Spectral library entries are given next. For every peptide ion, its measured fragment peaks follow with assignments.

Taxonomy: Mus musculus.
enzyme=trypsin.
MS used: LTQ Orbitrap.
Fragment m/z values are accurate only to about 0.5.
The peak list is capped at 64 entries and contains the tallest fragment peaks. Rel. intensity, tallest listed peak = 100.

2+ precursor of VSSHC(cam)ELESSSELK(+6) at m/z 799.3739
	266.3|11 = y(2)
	393.3|10 = b(4)-H2O or y(7)++
	411.3|10 = b(4)
	569.3|9 = y(5)
	571.4|12
	638.6|6
	654.4|8
	655.7|19
	656.4|50 = y(6)
	657.5|14 = y(6) M+1
	662.2|10
	663.0|99 = y(11)++
	682.7|14
	688.8|7
	697.6|28
	700.4|11 = b(6)
	701.4|8
	706.4|52 = y(12)++
	707.0|28
	711.8|9
	714.0|7
	723.6|17
	727.3|11
	741.3|11
	745.9|8
	749.8|21 = y(13)++
	754.9|7
	755.6|12
	756.6|9
	767.2|13
	768.4|9
	772.6|12
	777.6|14
	781.4|49
	782.1|37
	784.5|60
	785.5|37
	786.6|10
	789.8|21
	790.6|100 = p-H2O++
	813.3|12 = b(7)
	898.5|21 = y(8)
	924.6|12
	942.4|36 = b(8)
	943.5|21 = b(8) M+1
	1012.5|7
	1027.5|29 = y(9)
	1028.5|16 = y(9) M+1
	1116.5|9 = b(10)
	1169.9|9
	1170.6|7 = y(10)-NH3
	1185.6|8 = b(11)-H2O
	1186.5|8 = b(11)-NH3
	1187.6|84 = y(10)
	1188.6|22 = y(10) M+1
	1259.5|7
	1297.2|8
	1314.5|13 = b(12)-H2O
	1315.4|9 = b(12)-H2O M+1
	1324.8|6 = y(11)
	1332.6|20 = b(12)
	1333.6|13 = b(12) M+1
	1445.6|15 = b(13)
	1446.6|13 = b(13) M+1
How sure: 99%

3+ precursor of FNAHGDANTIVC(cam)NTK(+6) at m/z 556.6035
	314.2|5
	368.2|3 = y(3)
	370.7|4
	383.5|4
	412.3|3
	447.1|6
	455.8|16 = b(9)-H2O++
	456.8|6
	460.6|4
	461.5|3
	464.6|7
	465.3|3
	469.4|6
	470.4|3
	484.1|3
	485.1|3
	489.9|7
	498.3|42
	499.3|3
	503.5|13
	504.5|7
	505.4|4
	507.3|18
	512.1|53 = b(10)-H2O++
	512.8|49
	514.0|3
	520.4|3
	521.1|31 = b(10)++
	525.9|4
	527.1|5 = b(5)
	528.2|27 = y(4)
	529.3|4 = y(4) M+1
	530.4|5
	533.3|5
	535.3|7
	536.1|9
	538.2|9
	539.0|24
	540.1|4
	541.3|3
	542.3|7
	543.4|3
	544.2|10
	544.9|53
	545.8|5
	547.0|7
	548.0|17
	590.8|4
	627.2|100 = y(5)
	628.3|21 = y(5) M+1
	637.0|3
	642.1|5 = b(6)
	659.5|5
	690.6|4
	694.8|5
	726.5|4
	740.2|16 = y(6)
	757.5|4
	827.1|9 = b(8)
	828.3|4
	867.3|3
	910.1|5
	928.3|8 = b(9)
	929.3|4 = b(9) M+1
How sure: 99%

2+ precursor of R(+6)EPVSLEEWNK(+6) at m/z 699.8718
	232.2|5
	267.1|8 = y(2)
	287.2|7
	292.2|6 = b(2)
	318.3|7
	405.3|4
	423.2|4
	431.1|21
	449.4|6
	453.3|18 = y(3)
	460.3|6 = a(4)
	488.4|18 = b(4)
	530.3|10
	557.2|4
	564.4|10 = y(4)-H2O
	567.0|5
	575.5|7 = b(5)
	582.2|21 = y(4)
	585.6|6
	615.7|4
	627.0|4
	655.8|5
	656.5|14
	657.5|34
	658.6|9
	660.5|6 = a(6)
	664.3|15
	673.0|4
	681.1|4
	682.4|49
	683.4|17
	687.8|12
	688.5|25 = b(6)
	689.7|9 = b(6) M+1
	691.2|77 = p-H2O++
	692.1|10
	711.4|5 = y(5)
	789.6|5
	817.5|68 = b(7)
	818.6|12 = b(7) M+1
	838.0|24
	838.6|11
	895.6|4
	911.6|11 = y(7)
	912.6|3 = y(7) M+1
	918.6|7 = a(8)
	928.6|6 = b(8)-H2O
	929.5|5
	946.5|100 = b(8)
	947.6|25 = b(8) M+1
	980.9|14
	1032.6|7
	1104.7|8 = a(9)
	1107.6|19 = y(9)
	1112.6|5
	1132.5|54 = b(9)
	1133.7|19 = b(9) M+1
	1218.6|4
	1236.7|5 = y(10)
	1246.6|39 = b(10)
	1247.6|31 = b(10) M+1
	1248.7|8
	1264.7|9
	1265.7|6
How sure: 99%

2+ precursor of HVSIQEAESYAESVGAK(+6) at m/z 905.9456
	281.2|3 = y(3)
	391.4|2
	419.3|3 = b(4)-H2O
	467.4|5 = y(5)
	512.2|2
	565.4|4 = b(5)
	569.5|2
	612.3|3
	640.4|2
	642.2|2
	667.5|4 = y(7)
	676.3|3 = b(6)-H2O
	694.5|4 = b(6)
	763.3|3
	765.4|5 = b(7)
	769.7|2
	788.4|2
	830.0|3
	830.6|3 = y(8)
	844.5|3
	845.6|3
	860.8|2
	862.5|100
	863.6|7
	876.3|3
	879.0|9
	883.8|4
	887.1|3
	887.8|20
	888.6|53
	889.7|3
	890.8|2
	894.3|14 = b(8)
	895.8|6
	896.8|24 = p-H2O++
	917.6|8 = y(9)
	1041.9|2
	1045.4|2
	1046.5|12 = y(10)
	1117.0|14
	1117.8|9 = y(11)
	1122.8|2
	1126.5|3 = b(10)-H2O
	1134.0|2
	1144.7|6 = b(10)
	1215.6|6 = b(11)
	1228.5|3
	1245.9|4
	1246.6|11 = y(12)
	1344.7|7 = b(12)
	1356.6|3 = y(13)-H2O
	1357.5|7
	1374.8|12 = y(13)
	1486.9|2
	1487.8|8 = y(14)
	1512.5|6
	1530.8|8 = b(14)
	1556.7|7 = y(15)-H2O
	1571.9|2
	1572.8|5
	1573.9|13
	1574.8|51 = y(15)
	1658.9|4 = b(16)
	1673.7|4
How sure: 99%

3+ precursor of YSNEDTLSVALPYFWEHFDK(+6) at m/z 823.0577
	405.6|22
	415.3|15 = y(3)
	446.0|25
	561.2|16
	577.0|13
	598.4|15
	603.4|16
	608.1|15
	624.1|15
	637.7|52
	638.3|29
	639.2|14
	663.5|15
	685.0|31
	688.9|15
	692.3|18 = b(6)-H2O
	694.6|15 = y(10)++
	708.2|18
	729.5|27
	730.6|29
	734.0|51
	743.3|19
	745.2|20
	756.1|15
	759.0|19
	780.1|23
	793.4|34
	795.4|15
	798.2|21
	801.3|38 = b(14)++
	802.4|14
	805.5|59
	806.5|38
	808.6|23
	812.2|35
	814.5|35
	879.7|23 = y(14)++
	890.1|26
	930.0|59 = y(15)++
	939.2|30
	978.6|21
	987.4|77
	988.0|83 = y(16)++
	1014.9|14
	1040.4|29
	1052.0|34 = y(17)++
	1053.0|20
	1083.1|28
	1092.2|24
	1100.4|57 = b(18)++
	1109.2|100 = y(18)++
	1110.1|51
	1126.7|18
	1128.3|29
	1144.4|34
	1148.5|13
	1149.6|19
	1152.8|30 = y(19)++
	1178.4|20
	1181.0|42
	1193.1|32
	1274.5|39 = y(9)
	1276.6|16
	1386.0|20
How sure: 99%